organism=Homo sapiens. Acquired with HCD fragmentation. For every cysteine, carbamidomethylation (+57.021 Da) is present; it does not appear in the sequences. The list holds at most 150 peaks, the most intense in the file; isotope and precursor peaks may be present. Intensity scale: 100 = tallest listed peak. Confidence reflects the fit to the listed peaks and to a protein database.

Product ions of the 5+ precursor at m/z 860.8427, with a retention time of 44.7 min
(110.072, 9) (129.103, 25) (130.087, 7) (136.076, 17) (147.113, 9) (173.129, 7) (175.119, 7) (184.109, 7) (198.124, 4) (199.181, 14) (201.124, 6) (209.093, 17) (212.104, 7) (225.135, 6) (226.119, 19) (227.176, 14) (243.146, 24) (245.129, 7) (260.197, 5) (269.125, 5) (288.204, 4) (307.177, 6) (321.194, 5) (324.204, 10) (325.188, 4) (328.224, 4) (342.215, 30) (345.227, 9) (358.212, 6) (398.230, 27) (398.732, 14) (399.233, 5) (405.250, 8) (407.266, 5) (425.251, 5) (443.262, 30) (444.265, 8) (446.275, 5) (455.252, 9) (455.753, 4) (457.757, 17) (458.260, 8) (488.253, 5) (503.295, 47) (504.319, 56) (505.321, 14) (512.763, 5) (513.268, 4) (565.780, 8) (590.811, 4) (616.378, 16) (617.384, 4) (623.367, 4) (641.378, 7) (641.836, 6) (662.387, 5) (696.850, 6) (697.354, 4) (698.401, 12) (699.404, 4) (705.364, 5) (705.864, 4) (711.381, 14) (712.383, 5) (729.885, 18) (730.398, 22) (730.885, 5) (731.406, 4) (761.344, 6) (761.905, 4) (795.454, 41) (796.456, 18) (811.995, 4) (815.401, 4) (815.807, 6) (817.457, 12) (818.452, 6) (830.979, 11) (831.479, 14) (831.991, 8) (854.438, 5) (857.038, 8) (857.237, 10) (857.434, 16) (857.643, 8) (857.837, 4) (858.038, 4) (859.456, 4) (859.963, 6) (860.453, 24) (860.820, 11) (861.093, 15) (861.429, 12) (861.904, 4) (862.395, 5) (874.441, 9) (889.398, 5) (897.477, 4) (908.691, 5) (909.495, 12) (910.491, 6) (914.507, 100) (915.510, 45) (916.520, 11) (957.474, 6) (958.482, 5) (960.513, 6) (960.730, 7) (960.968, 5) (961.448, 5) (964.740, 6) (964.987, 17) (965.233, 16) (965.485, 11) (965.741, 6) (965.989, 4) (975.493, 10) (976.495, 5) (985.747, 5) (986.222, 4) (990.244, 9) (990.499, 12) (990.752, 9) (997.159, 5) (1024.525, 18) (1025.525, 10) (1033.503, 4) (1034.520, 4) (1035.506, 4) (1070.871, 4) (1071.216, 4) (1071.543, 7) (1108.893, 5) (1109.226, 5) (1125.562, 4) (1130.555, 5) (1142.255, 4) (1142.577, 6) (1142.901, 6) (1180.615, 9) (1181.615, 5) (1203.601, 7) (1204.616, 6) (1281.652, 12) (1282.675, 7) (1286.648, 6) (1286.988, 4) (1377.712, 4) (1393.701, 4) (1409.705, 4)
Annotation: 147.113 y1 +K; 260.197 y2 +I; 407.266 y3 +F; 504.319 y4 +P; 641.378 y5 +H; 321.194 y5^2; 698.401 y6 +G; 795.454 y7 +P; 398.230 y7^2; 909.495 y8 +N; 455.252 y8^2; 1024.525 y9 +D; 512.763 y9^2; 1180.615 y11 +GV; 590.811 y11^2; 1281.652 y12 +T; 705.364 y13^2 +Q; 761.905 y14^2 +I; 129.103 y1-18; 130.087 y1-17; 696.850 y13-17^2; 269.125 internal PNG; 342.215 internal NKV; 358.212 internal PFI; 443.262 internal NKVT; 110.072 immonium H; 136.076 immonium Y; 398.732 y7^2 M+1; 399.233 y7^2 M+2; 444.265 internal NKVT M+1; 455.753 y8^2 M+1; 505.321 y4 M+1; 513.268 y9^2 M+1; 697.354 y13-17^2 M+1; 699.404 y6 M+1; 705.864 y13^2 M+1; 796.456 y7 M+1; 910.491 y8 M+1; 1025.525 y9 M+1; 1181.615 y11 M+1
Interpretation: CLTPAIYAKLRNKVTPNGYTLDQCIQTGVDNPGHPFIK
Est. probability: 90%
Mods: only the fixed ones
Theoretical neutral mass: 4299.1933 Da
Intensity explained: 32%
Bonds covered: 13 of 37
Species: Homo sapiens
Residues whose order the peaks leave open: C1-C24, G28-V29